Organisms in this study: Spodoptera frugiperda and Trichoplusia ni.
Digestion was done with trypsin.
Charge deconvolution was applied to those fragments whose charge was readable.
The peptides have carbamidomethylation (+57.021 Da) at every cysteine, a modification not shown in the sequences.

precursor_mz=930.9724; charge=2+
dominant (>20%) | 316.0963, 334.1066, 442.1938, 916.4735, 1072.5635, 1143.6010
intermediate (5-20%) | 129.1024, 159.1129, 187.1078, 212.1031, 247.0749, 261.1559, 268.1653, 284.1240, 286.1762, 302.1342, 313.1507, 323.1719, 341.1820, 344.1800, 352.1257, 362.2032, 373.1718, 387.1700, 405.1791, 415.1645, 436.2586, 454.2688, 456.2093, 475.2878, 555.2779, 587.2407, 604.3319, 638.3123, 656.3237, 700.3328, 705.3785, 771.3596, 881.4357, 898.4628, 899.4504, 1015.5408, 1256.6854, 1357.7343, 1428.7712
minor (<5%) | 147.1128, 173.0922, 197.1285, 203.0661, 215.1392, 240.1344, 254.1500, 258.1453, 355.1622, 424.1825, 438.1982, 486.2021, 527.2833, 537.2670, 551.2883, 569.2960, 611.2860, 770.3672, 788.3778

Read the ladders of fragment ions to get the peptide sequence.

A precursor at m/z 930.9724 with charge 2+ means a neutral mass of 1859.930 Da.

The y ladder begins at 19.018 (water plus a proton) and is read from the C-terminus:
y1 147.1128: +128.0950 = K
y2 261.1559: +114.0431 = N
y3 362.2032: +101.0473 = T
y4 475.2878: +113.0846 = L/I
y5 604.3319: +129.0441 = E
y6 705.3785: +101.0466 = T
y8 916.4735: +211.0950 = perhaps N + P (order unknown)
y9 1015.5408: +99.0673 = V
y10 1072.5635: +57.0227 = G
y11 1143.6010: +71.0375 = A
y12 1256.6854: +113.0844 = L/I
y13 1357.7343: +101.0489 = T
y14 1428.7712: +71.0369 = A
From: last y ion; to: whole peptide (MH+); difference: 432.17 = a gap that this step does not resolve

b series from the N-terminal end, starting value H+ (1.007):
b2 247.0749: +246.0676 = perhaps D + M (order unknown)
b3 334.1066: +87.0317 = S

Across the two ladders, b 334.1066 to the complement of y 1428.7712: 99.07 = V

From these steps alone: (246.0676 Da)SVATLAGV(211.0950 Da)TELTNK. Read L as L or I.

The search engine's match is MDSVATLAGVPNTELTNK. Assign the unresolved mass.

The gap of 246.0676 is MD, calculated 246.067.
The gap of 211.0950 is PN, calculated 211.096.
Peptide mass: 1859.930 Da (calculated).

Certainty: 0.99
Ions assigned: 147.11 = y1, 261.16 = y2, 362.20 = y3, 475.29 = y4, 604.33 = y5, 705.38 = y6, 916.47 = y8, 1015.54 = y9, 1072.56 = y10, 1143.60 = y11, 1256.69 = y12, 1357.73 = y13, 1428.77 = y14, 247.07 = b2, 334.11 = b3, 129.10 = y1-H2O, 898.46 = y8-H2O, 899.45 = y8-NH3, 316.10 = b3-H2O, 415.16 = b4-H2O, 486.20 = b5-H2O, 700.33 = b7-H2O, 159.11 = internal SV-CO, 173.09 = internal AT, 187.11 = internal SV, 197.13 = internal VP, 203.07 = internal DS, 212.10 = internal PN, 215.14 = internal TL, 240.13 = internal SVA-H2O, 254.15 = internal GVP, 258.15 = internal SVA, 268.17 = internal ATL-H2O, 284.12 = internal DSV-H2O, 286.18 = internal ATL, 302.13 = internal DSV, 313.15 = internal PNT, 344.18 = internal TEL, 373.17 = internal DSVA, 442.19 = internal PNTE, 555.28 = internal PNTEL, 656.32 = internal PNTELT